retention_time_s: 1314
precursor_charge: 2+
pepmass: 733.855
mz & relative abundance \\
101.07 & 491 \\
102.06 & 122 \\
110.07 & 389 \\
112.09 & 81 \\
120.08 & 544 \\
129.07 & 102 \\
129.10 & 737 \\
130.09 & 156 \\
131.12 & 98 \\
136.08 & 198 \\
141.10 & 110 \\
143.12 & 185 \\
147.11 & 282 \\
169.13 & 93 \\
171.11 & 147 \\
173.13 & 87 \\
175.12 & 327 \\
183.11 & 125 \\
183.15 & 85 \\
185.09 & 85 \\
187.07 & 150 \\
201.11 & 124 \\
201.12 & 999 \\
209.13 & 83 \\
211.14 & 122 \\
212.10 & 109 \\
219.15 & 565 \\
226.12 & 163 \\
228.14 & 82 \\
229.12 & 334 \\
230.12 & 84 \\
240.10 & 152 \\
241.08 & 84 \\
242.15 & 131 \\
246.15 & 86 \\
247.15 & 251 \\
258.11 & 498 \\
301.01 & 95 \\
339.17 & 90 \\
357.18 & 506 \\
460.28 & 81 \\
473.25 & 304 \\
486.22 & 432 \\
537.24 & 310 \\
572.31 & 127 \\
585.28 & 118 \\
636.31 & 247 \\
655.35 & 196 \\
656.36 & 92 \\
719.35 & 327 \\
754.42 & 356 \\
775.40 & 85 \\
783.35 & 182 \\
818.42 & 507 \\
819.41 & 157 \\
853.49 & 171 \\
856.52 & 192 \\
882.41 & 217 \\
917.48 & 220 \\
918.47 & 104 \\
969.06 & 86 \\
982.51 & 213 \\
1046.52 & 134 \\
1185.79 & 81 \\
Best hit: DIQEVVM[Oxidation]VGGM[Oxidation]TR
Match probability: 99%
Mods: oxidation on M7 and oxidation on M11
Molecular formula: C59H103N17O22S2
Calculated monoisotopic mass: 1465.6905 Da
Cleavages seen: 8 of 12
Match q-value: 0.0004
Protein match: Chaperone protein DnaK (dnaK, A0A0K2GDF1)
Protein positions: 328-340
Species: Nitrospira moscoviensis
Measured neutral mass: 1465.695 Da
Stretches of unproven order: D1-I2, G9-T12
Explained peaks: immonium Q (101.07), immonium E (102.06), immonium R-NH3 (112.09), y1 (175.12), a2 (201.12), b2 (229.12), b3-H2O (339.17), b3 (357.18), y5-CH4SO (473.25), b4 (486.22), y5 (537.24), y6-CH4SO (572.31), b5 (585.28), y6 (636.31), y7-CH4SO (719.35), y7 (783.35), y8-CH4SO (818.42), y8 (882.41), y10-CH4SO (1046.52)

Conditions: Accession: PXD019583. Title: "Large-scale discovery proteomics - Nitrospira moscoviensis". This sample is of Nitrospira moscoviensis origin. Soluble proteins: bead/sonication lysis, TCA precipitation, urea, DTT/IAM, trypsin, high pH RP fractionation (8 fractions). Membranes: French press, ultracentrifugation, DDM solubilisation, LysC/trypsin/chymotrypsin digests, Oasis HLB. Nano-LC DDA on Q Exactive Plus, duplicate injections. Sample conditions: strain: M-1; genome: NZ_CP011801.1; material: cells; medium: NOB mineral salts medium with nitrite; setting: membrane bioreactor, steady state; extract: membrane protein fraction (DDM solubilised). For digestion, trypsin was used.